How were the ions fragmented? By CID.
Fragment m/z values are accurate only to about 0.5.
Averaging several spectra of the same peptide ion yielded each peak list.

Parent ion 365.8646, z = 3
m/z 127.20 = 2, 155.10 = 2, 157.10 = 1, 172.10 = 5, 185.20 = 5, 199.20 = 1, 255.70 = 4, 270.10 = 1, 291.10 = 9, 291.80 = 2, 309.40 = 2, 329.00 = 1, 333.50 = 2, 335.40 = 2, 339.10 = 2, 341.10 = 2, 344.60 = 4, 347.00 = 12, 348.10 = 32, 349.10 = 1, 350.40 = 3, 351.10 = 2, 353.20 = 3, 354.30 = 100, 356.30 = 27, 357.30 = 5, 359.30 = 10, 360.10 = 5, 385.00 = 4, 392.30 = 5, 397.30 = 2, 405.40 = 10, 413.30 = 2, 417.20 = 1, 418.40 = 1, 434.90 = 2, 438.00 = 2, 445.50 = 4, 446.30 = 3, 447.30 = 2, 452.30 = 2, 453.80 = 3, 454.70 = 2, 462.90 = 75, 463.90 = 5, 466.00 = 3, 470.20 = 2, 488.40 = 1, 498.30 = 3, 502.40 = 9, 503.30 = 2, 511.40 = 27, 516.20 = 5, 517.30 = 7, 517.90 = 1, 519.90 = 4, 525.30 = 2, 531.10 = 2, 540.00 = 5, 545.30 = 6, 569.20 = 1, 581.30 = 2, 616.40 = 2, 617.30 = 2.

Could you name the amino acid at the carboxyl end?
Lysine, i.e. K.

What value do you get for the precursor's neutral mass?
Computed: 1094.572 Da. Method: (m/z − 1.00728) × 3.

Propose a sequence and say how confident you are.
GNDDIALLHK
Posterior probability: 99%

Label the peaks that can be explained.
172.10,b2
291.10,y5^2+
347.00,y9^3+
348.10,y6^2+
405.40,y7^2+
462.90,y8^2+
519.90,y9^2+

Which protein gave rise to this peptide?
Actin cytoskeleton-regulatory complex protein end3 (end3, Q9USZ7), residues 105 to 114.

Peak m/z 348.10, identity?
The ion observed at m/z 348.10 is y6^2+. It represents the last 6 residues (IALLHK), charge 2+.

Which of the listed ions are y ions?
y5, y6, y7, y8 and y9.

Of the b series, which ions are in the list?
b2.